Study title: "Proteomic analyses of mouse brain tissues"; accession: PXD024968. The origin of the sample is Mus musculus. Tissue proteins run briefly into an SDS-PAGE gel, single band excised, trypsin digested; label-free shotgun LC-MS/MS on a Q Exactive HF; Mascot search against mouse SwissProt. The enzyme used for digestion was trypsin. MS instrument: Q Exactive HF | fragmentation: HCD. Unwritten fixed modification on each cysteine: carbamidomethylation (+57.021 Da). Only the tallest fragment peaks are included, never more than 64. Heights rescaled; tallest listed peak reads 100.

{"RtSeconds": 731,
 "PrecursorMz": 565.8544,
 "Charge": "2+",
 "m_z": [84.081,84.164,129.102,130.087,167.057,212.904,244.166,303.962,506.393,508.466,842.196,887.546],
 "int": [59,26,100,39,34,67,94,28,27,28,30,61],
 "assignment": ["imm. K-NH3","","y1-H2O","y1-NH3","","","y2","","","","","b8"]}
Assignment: TPPRIPPKPK (confidence 60%)
Measured neutral mass: 1129.694 Da